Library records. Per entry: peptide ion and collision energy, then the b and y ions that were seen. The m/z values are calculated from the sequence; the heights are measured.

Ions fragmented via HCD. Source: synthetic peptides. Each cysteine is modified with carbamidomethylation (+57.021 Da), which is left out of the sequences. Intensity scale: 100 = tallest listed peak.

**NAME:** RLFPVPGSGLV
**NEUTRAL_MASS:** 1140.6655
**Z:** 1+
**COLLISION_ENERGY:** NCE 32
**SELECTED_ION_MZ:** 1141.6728
270.192/6 [b2] 417.261/20 [b3] 529.298/100 [y6] 613.382/22 [b5] 725.419/14 [y8] 767.456/6 [b7]
854.488/6 [b8] 872.488/16 [y9] 911.510/10 [b9] 985.572/3 [y10] 1024.594/18 [b10]

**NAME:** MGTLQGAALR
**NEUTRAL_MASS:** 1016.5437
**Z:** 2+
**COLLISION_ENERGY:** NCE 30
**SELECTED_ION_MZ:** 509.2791
175.119/13 [y1] 189.069/13 [b2] 288.203/5 [y2] 290.117/38 [b3] 308.182/5 [y6++] 359.240/10 [y3]
364.724/6 [y7++] 403.201/4 [b4] 430.277/8 [y4] 487.299/100 [y5] 531.260/4 [b5] 615.357/94 [y6]
728.441/34 [y7] 829.489/10 [y8] 886.510/30 [y9]

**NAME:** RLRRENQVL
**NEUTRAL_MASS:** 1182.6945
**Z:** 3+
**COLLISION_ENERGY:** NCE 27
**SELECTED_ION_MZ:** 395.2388
132.102/50 [y1] 231.170/12 [y2] 291.701/30 [b4++] 356.222/7 [b5++] 413.244/96 [b6++] 477.273/100 [b7++]
526.807/44 [b8++]

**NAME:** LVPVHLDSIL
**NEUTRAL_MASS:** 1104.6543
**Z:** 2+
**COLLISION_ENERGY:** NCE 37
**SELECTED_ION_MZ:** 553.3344
132.102/100 [y1] 213.160/60 [b2] 245.186/8 [y2] 310.213/2 [b3] 409.281/1 [b4] 546.340/6 [b5]
659.424/5 [b6] 697.388/37 [y6] 774.451/3 [b7] 796.456/3 [y7] 861.483/10 [b8] 893.509/35 [y8]
974.567/1 [b9]

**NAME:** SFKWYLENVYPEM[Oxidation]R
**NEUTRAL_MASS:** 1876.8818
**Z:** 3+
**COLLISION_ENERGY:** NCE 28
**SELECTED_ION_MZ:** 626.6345
175.119/2 [y1] 235.108/4 [b2] 274.628/22 [y4++] 322.154/6 [y2] 356.160/17 [y5++] 363.203/2 [b3]
405.694/1 [y6++] 413.218/1 [b6++] 451.197/3 [y3] 462.716/1 [y7++] 477.740/2 [b7++] 534.761/9 [b8++]
548.250/100 [y4] 584.295/8 [b9++] 711.313/45 [y5] 810.381/5 [y6] 822.398/2 [y12++] 825.429/7 [b6]
924.424/5 [y7] 954.472/6 [b7] 1068.515/12 [b8] 1166.551/1 [y9] 1167.583/9 [b9] 1330.647/1 [b10]

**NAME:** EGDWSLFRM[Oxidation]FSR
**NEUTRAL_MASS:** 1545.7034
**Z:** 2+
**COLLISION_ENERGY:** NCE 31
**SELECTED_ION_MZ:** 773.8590
175.119/22 [y1] 262.151/3 [y2] 302.098/6 [b3] 409.219/5 [y3] 488.178/1 [b4] 530.274/5 [y8++]
556.255/3 [y4] 575.210/2 [b5] 623.313/100 [y9++] 680.827/2 [y10++] 688.294/2 [b6] 709.338/20 [y11++]
712.356/1 [y5] 991.463/5 [b8] 1138.499/2 [b9] 1372.599/4 [b11]

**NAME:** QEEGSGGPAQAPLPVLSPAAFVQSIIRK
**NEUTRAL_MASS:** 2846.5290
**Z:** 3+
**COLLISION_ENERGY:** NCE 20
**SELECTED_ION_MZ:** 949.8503
147.113/1 [y1] 258.108/9 [b2] 303.214/2 [y2] 387.151/10 [b3] 416.298/2 [y3] 422.274/2 [y7++]
444.173/2 [b4] 495.808/2 [y8++] 531.205/8 [b5] 531.327/1 [y9++] 588.226/4 [b6] 615.372/22 [y11++]
645.247/10 [b7] 658.888/17 [y12++] 715.430/11 [y13++] 744.473/3 [y6] 764.964/1 [y14++] 813.337/7 [b9]
813.490/34 [y15++] 843.541/2 [y7] 870.033/1 [y16++] 918.559/100 [y17++] 941.396/15 [b10] 954.077/81 [y18++]
990.609/3 [y8] 1012.433/14 [b11] 1018.107/26 [y19++] 1053.625/2 [y20++] 1061.647/1 [y9] 1102.152/33 [y21++]
1130.662/14 [y22++] 1132.684/1 [y10] 1159.173/20 [y23++] 1202.689/5 [y24++] 1222.570/11 [b13] 1229.736/12 [y11]
1231.200/11 [y25++] 1295.721/7 [y26++] 1316.769/6 [y12] 1351.219/2 [b27++] 1418.691/2 [b15] 1429.853/1 [y13]
1531.775/2 [b16] 1618.807/1 [b17] 1625.974/3 [y15]